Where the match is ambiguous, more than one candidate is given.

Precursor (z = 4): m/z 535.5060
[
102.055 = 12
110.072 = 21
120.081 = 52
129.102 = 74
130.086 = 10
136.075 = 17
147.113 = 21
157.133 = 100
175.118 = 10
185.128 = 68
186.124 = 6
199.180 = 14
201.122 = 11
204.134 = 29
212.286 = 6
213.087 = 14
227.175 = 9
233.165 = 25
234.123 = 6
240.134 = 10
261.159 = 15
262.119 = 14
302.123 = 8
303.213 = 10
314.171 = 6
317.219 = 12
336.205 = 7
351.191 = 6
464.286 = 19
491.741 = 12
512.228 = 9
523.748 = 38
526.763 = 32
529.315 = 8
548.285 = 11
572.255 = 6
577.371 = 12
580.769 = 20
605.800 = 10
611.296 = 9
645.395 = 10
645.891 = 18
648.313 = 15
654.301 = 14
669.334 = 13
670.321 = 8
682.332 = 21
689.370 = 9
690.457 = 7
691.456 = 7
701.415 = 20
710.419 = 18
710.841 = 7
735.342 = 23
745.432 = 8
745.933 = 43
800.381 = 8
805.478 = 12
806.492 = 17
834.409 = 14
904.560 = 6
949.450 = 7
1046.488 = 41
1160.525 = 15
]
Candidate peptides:
1) VVHAFDMEDLGDKAVYC(+71.04)R 0.75
2) other 0.25
Observed mass: 2137.995 Da
Fragment matches: {"imm(E)": 102.055, "imm(H)": 110.072, "imm(F)": 120.081, "imm(Y)": 136.075, "y1": 175.118, "b3": 336.205, "y8^2+": 491.741, "y3": 512.228, "y9^2+": 548.285, "y10^2+": 605.800, "y4": 611.296, "b6": 669.334, "y11^2+": 670.321, "y5": 682.332, "b7": 800.381}

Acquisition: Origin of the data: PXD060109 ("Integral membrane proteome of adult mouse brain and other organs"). The sample was sourced from Mus musculus. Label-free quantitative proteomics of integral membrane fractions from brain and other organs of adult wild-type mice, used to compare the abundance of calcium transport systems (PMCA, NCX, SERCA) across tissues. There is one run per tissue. The sample: genotype: wild type; material: heart; extract: integral membrane fraction (carbonate-extracted); time: adult. The proteins had been digested by trypsin.